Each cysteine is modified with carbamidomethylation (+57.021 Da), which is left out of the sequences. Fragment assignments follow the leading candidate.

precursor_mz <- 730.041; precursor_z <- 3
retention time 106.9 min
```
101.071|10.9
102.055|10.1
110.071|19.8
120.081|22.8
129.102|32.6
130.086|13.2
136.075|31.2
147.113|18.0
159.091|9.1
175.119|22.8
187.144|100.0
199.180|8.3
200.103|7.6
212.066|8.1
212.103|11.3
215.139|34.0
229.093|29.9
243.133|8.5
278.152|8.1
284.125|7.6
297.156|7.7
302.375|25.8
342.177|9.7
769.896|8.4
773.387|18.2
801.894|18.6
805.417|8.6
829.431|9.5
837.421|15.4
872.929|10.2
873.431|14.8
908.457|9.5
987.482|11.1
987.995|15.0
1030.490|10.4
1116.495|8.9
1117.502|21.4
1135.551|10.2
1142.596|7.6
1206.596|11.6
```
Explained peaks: 101.071 Imm-Q; 102.055 Imm-E; 159.091 Imm-W; 175.119 y1; 187.144 a2; 200.103 internal AAG; 215.139 b2; 243.133 internal EL; 284.125 internal GPE; 297.156 internal AAGP; 769.896 y13-64^2+; 773.387 y12^2+; 801.894 y13^2+; 805.417 y14-64^2+; 829.431 y6-64; 837.421 y14^2+; 872.929 y15^2+; 873.431 y15^2+ isotope; 908.457 y16^2+; 987.482 y18^2+; 987.995 y18^2+ isotope; 1135.551 y8; 1142.596 y9-64; 1206.596 y9
Possible peptides:
  TLGTAAAGPELAELQEM[Oxidation]WKR: 0.90
Modified residues: oxidation on M17
Share of listed intensity explained: 58%
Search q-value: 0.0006
Precursor neutral mass: 2187.101 Da
Stretches of unproven order: T1-L2, G3-T4, P9-L11, E13-K19

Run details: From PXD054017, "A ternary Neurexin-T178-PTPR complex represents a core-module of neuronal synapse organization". Species listed for the study: Mus musculus and Rattus norvegicus. Sample details: material: brain membrane fraction; treatment: none (input membranes); method: Q Exactive HF-X, HCD top25. The digestion used trypsin. Dissociation method: HCD.